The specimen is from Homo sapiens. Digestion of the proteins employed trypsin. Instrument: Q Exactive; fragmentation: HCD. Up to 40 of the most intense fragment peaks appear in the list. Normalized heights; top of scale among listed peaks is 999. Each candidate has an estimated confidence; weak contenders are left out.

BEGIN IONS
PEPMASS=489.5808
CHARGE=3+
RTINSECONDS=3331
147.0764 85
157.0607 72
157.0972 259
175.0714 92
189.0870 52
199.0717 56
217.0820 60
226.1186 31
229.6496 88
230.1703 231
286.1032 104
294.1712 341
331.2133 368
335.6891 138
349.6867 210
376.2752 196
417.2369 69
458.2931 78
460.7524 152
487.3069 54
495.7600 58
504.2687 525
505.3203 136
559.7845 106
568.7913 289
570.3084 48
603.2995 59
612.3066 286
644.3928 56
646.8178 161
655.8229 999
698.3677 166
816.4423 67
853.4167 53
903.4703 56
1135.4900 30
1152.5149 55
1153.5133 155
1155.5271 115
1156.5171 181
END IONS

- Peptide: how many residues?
  It has 12 residues.

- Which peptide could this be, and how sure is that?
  {"GVSSESSGDREK(+229.16)": "99%"}

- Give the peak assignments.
  147.0764 internal SS-CO
157.0607 internal SS-H2O
157.0972 b2
175.0714 internal SS
189.0870 internal SE-CO
199.0717 internal SE-H2O
217.0820 internal SE
226.1186 b3-H2O
230.1703 intact tag
331.2133 y3++
376.2752 y1
417.2369 y5++
460.7524 y6++
487.3069 y2-H2O
495.7600 y7-NH3++
504.2687 y7++
505.3203 y2
559.7845 y8-H2O++
568.7913 y8++
603.2995 y9-H2O++
612.3066 y9++
644.3928 y3-NH3
646.8178 y10-H2O++
655.8229 y10++
816.4423 y5-NH3
903.4703 y6-NH3